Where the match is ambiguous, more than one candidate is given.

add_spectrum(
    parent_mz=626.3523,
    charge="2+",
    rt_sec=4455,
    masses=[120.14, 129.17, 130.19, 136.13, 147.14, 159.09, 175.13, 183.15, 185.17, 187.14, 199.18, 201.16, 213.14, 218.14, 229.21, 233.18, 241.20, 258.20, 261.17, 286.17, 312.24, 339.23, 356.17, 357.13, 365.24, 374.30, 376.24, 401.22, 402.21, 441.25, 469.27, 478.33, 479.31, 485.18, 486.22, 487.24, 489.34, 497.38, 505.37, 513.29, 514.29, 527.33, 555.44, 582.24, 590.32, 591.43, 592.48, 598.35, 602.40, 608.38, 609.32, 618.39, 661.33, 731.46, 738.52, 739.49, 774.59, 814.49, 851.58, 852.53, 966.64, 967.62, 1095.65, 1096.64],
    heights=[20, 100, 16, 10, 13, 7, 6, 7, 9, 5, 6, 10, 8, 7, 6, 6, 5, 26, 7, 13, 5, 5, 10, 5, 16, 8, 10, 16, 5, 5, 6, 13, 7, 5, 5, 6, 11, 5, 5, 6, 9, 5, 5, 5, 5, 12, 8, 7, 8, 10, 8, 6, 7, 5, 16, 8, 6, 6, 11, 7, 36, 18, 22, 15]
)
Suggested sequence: (+57.02)-VEDLFLLFAK
Match confidence: 80%
Precursor neutral mass: 1250.690 Da
Peak annotations: 147.14 y1 | 218.14 y2 | 365.24 y3 | 478.33 y4 | 591.43 y5 | 738.52 y6 | 851.58 y7 | 966.64 y8 | 1095.65 y9 | 286.17 b2 | 401.22 b3 | 514.29 b4 | 661.33 b5 | 201.16 y2-NH3 | 129.17 a1 | 258.20 a2 | 120.14 imm. F | 402.21 b3 isotope | 739.49 y6 isotope | 852.53 y7 isotope | 967.62 y8 isotope | 1096.64 y9 isotope

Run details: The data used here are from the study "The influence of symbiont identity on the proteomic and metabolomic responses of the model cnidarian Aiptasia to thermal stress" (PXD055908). The analysed material came from Exaiptasia diaphana. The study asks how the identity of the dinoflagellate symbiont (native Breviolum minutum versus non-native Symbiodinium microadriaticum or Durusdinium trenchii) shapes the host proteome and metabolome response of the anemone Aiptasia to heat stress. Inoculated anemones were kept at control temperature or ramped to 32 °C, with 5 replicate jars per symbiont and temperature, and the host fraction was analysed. The sample: material: host tissue fraction (symbionts removed). Digested with trypsin. Mass spectrometer: Orbitrap Fusion Lumos. Fragmentation method: HCD. Low-resolution MS/MS; allow 0.5 m/z on fragment masses.